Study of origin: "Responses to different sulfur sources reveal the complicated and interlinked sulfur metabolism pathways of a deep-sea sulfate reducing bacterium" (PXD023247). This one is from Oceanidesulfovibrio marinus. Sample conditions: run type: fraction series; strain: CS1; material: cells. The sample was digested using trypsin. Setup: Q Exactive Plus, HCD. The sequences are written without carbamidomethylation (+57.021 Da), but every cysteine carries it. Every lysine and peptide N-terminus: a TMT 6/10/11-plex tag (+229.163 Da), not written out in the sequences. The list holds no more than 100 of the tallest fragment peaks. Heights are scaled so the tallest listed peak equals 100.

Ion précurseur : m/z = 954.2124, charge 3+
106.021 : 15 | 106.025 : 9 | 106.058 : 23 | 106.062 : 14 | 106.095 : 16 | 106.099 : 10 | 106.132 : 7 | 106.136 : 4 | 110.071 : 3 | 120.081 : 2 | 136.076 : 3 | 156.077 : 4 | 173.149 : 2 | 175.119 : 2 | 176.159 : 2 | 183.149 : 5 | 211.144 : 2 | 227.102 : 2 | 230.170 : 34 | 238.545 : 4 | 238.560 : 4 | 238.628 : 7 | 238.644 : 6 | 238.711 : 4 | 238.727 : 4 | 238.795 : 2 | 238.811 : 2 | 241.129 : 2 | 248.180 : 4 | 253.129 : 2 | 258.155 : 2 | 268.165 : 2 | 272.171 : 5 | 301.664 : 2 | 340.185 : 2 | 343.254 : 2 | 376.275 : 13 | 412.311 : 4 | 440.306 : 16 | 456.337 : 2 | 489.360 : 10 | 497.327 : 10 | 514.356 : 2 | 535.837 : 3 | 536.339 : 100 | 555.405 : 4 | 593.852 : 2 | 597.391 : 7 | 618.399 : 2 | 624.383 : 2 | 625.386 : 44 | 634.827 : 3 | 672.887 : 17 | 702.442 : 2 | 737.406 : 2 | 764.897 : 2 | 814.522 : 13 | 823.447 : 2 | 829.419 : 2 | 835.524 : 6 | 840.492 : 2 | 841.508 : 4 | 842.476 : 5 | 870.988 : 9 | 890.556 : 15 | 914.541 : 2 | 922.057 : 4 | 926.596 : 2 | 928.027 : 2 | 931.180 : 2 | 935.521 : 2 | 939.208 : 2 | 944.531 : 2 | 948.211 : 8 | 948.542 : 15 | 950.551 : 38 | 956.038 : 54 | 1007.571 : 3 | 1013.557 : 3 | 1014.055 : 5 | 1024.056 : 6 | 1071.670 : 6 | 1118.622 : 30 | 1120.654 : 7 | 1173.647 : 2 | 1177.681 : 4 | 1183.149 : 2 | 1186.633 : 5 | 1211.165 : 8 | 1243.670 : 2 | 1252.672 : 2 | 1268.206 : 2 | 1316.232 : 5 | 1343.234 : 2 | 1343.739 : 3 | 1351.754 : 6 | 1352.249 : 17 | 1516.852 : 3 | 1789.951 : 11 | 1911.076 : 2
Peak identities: 536.34 (y7++); 956.04 (y16++); 625.39 (b4); 950.55 (b7); 230.17 (whole tag); 1118.62 (y19++); 672.89 (y10++); 440.31 (b2); 948.54 (p-NH3+++); 814.52 (y5); 376.28 (y1); 1789.95 (b16); 497.33 (b3); 489.36 (y2); 870.99 (y14++); 948.21 (p-H2O+++); 1211.17 (y21++); 1120.65 (b9); 597.39 (a4); 1071.67 (y7); 835.52 (b6); 1024.06 (b18++); 1014.06 (y17++ isotope); 842.48 (y13++); 1186.63 (b21++); 183.15 (internal PI-CO); 1177.68 (b10); 412.31 (a2); 1013.56 (y17++); 1007.57 (b8); 1516.85 (b13); 593.85 (y8++); 618.40 (y3); 1173.65 (y20-H2O++); 211.14 (internal PI); 340.19 (internal PIE); 258.16 (internal TR); 268.17 (internal LGP); 737.41 (y11++); 1911.08 (y16)
Putative peptide: PLGQPIDGLGPIEASDTRPVELK
Estimated probability: 0.99
PTMs: only the fixed ones; Calculated monoisotopic mass: 2859.6112 Da; Mass error: +1.5 ppm; Matched intensity: 66%; Cleavages seen: 16 of 22; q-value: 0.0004; Protein: ATP synthase subunit alpha (atpA, A0A6P1ZNI9); Location: 110-132; Protein's organism: Oceanidesulfovibrio marinus; Order not shown by the fragments: P1-L2, P5-I6, P11-I12, A14-S15, T17-R18, P19-V20